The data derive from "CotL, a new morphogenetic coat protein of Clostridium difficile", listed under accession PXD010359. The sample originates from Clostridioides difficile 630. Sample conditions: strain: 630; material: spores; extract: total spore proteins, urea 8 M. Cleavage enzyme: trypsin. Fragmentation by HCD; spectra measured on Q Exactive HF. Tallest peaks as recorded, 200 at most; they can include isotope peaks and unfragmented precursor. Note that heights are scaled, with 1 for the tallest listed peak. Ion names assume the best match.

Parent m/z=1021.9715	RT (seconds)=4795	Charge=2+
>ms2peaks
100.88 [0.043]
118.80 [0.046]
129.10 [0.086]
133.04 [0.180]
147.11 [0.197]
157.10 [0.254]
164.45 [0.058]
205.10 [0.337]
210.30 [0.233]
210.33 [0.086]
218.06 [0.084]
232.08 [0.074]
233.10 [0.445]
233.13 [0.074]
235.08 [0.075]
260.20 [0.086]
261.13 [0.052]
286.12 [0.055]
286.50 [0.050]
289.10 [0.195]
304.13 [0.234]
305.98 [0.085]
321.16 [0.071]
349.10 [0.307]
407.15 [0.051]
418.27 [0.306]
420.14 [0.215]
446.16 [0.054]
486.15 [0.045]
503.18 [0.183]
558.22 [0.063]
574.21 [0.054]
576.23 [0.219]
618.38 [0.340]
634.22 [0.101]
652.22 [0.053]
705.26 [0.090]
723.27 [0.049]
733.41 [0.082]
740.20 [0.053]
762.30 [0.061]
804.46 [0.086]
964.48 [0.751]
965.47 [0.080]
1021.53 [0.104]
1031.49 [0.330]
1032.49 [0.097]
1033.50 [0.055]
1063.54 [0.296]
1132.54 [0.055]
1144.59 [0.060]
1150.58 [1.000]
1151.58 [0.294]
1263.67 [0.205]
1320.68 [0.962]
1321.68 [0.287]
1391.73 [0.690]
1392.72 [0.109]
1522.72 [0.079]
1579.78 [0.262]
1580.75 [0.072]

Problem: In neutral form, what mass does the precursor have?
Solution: Multiplying (m/z − 1.00728) by 2 gives a neutral mass of 2041.928 Da.

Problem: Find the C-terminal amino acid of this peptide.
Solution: Lysine (K)

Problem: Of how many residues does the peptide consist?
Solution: It contains 20 residues.

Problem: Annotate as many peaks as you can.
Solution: 129.10 [y1-18], 133.04 [imm(C(cam))], 147.11 [y1], 205.10 [a2], 218.06 [internal C(cam)G], 232.08 [internal AC(cam)], 233.10 [b2], 260.20 [y2], 286.12 [b3-18], 289.10 [internal AC(cam)G], 304.13 [b3], 349.10 [internal C(cam)GM], 418.27 [y4], 420.14 [internal MAC(cam)G], 503.18 [b5-18], 618.38 [y6], 634.22 [b6-18], 652.22 [b6], 705.26 [b7-18], 723.27 [b7], 733.41 [y7], 804.46 [y8], 964.48 [y9], 1063.54 [y10], 1150.58 [y11], 1151.58 [y11 iso1], 1263.67 [y12], 1320.68 [y13], 1321.68 [y13 iso1], 1391.73 [y14], 1392.72 [y14 iso1], 1579.78 [y16]

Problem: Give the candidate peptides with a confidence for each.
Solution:
1) TMAC(cam)GMAGLSVC(cam)ADSLSAIK | 99%

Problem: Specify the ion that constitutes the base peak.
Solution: For m/z 1150.58, the assignment is y11: the last 11 residues (SVCADSLSAIK), charge 1+.

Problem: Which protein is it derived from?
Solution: Formate acetyltransferase (plfB, Q189V5), residues 509 to 528.

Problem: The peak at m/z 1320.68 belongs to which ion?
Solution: The ion observed at m/z 1320.68 is y13. It represents the last 13 residues (GLSVCADSLSAIK), charge 1+.

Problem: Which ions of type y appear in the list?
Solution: y1, y2, y4, y6, y7, y8, y9, y10, y11, y12, y13, y14 and y16.